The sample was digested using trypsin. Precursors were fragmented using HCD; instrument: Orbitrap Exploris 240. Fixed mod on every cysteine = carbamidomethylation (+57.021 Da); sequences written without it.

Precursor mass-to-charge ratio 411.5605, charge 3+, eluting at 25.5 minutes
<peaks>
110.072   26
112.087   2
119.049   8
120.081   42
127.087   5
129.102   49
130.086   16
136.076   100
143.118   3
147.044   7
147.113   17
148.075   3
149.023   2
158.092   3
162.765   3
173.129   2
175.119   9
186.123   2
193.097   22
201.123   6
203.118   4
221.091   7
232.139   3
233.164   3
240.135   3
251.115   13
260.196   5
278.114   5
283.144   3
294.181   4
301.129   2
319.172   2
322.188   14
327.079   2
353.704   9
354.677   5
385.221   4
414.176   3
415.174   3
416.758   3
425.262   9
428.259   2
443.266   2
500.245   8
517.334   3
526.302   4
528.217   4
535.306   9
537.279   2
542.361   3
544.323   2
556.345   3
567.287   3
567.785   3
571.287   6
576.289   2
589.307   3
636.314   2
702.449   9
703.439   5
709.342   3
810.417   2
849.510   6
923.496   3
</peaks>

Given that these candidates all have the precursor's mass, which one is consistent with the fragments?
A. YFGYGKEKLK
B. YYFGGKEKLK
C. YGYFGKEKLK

C (YGYFGKEKLK). b and y ions that find a matching peak: 5 for A, 5 for B and 8 for C.

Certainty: 0.99
Fragment assignments: 136.08 imm. Y; 129.10 y1-H2O; 120.08 imm. F; 193.10 a2; 147.11 y1; 130.09 y1-NH3; 535.31 y9^2; 425.26 y7^2; 702.45 y6; 221.09 b2; 849.51 y7; 260.20 y2; 526.30 y9-H2O^2; 517.33 y4; 186.12 int GK